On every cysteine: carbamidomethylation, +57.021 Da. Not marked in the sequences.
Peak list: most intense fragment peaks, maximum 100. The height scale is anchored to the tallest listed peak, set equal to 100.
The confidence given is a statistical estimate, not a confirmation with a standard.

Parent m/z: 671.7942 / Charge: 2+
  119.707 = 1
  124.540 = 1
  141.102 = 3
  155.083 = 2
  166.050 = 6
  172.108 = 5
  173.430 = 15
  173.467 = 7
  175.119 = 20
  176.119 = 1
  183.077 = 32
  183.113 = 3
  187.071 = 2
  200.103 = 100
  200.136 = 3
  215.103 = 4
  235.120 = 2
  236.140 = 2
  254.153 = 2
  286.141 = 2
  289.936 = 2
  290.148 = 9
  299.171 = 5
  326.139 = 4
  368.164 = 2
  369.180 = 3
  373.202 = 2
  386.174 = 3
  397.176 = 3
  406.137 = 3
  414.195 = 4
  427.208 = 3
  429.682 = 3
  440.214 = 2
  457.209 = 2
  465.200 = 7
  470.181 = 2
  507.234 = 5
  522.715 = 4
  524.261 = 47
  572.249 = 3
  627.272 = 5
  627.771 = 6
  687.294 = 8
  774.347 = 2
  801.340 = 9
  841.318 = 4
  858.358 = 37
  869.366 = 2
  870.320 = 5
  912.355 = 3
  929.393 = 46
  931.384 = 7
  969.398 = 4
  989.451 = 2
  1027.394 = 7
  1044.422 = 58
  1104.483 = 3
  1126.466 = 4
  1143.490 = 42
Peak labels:
| m/z | ion |
|---|---|
| 175.119 | y_1 |
| 290.148 | y_2 |
| 427.208 | y_3 |
| 524.261 | y_4 |
| 687.294 | y_5 |
| 801.340 | y_6 |
| 858.358 | y_7 |
| 429.682 | y_7(2+) |
| 929.393 | y_8 |
| 465.200 | y_8(2+) |
| 1044.422 | y_9 |
| 522.715 | y_9(2+) |
| 1143.490 | y_10 |
| 572.249 | y_10(2+) |
| 200.103 | b_2 |
| 299.171 | b_3 |
| 414.195 | b_4 |
| 507.234 | y_4-NH3 |
| 1027.394 | y_9-NH3 |
| 1126.466 | y_10-NH3 |
| 627.272 | y_11-H2O(2+) |
| 627.771 | y_11-NH3(2+) |
| 183.077 | b_2-NH3 |
| 397.176 | b_4-NH3 |
| 172.108 | a_2 |
| 187.071 | int(DA) |
| 215.103 | int(VD) |
| 235.120 | int(PH) |
| 286.141 | int(VDA) |
Candidate: AQVDAGNM(diox)PHDR (high)
Calculated monoisotopic mass: 1341.5732 Da | Precursor mass error: +0.5 ppm | Cleavages seen: 10 of 11 | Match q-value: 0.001 | Species: Fusobacterium nucleatum | Precursor neutral mass: 1341.574 Da | Order taken from the database: A1-Q2

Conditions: The specimen is from Fusobacterium nucleatum subsp. nucleatum ATCC 23726. Sample conditions: strain: ATCC 23726. enzyme=trypsin. Run on Orbitrap Fusion, fragmented with HCD.